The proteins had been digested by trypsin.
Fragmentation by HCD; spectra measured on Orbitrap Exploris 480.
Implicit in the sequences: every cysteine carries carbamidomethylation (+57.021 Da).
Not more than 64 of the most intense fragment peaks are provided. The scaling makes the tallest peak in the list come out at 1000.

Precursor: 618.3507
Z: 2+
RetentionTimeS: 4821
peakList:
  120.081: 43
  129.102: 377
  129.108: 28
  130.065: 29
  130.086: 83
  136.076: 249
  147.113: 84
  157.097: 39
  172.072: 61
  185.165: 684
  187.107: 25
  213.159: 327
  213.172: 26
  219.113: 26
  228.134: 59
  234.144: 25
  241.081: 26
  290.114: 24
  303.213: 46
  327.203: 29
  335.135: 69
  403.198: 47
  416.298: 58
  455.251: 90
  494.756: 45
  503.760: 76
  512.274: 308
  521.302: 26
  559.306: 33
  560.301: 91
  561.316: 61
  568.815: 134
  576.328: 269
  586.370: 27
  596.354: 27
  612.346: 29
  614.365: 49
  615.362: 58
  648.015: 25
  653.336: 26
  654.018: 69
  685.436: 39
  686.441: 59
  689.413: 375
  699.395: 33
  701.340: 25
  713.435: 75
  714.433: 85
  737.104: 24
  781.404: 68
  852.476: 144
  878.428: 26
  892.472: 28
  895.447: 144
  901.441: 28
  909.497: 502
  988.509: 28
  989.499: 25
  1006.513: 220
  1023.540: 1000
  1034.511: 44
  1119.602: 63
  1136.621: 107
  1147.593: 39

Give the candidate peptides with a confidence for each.
VLNGYLCLRK
ID confidence: very high

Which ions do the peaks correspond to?
y1-H2O at 129.102, y1-NH3 at 130.086, imm Y at 136.076, y1 at 147.113, NG internal at 172.072, a2 at 185.165, b2 at 213.159, LN internal at 228.134, y2 at 303.213, b3 at 327.203, NGY internal at 335.135, y3 at 416.298, y7(2+) at 455.251, y8-NH3(2+) at 503.760, y8(2+) at 512.274, y4-NH3 at 559.306, y9-NH3(2+) at 560.301, y9(2+) at 568.815, y4 at 576.328, y5 at 689.413, y6 at 852.476, y7-NH3 at 892.472, y7 at 909.497, y8-NH3 at 1006.513, y8 at 1023.540, y9-NH3 at 1119.602, y9 at 1136.621

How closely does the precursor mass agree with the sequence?
The calculated m/z is 618.3501, so the error is +1.0 ppm.

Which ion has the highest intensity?
Ion: y8. m/z: 1023.540. Corresponds to the last 8 residues (NGYLCLRK), charge 1+.

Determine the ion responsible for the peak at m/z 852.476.
The peak at m/z 852.476 belongs to y6, i.e. the last 6 residues (YLCLRK), charge 1+.

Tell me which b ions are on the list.
b2 and b3.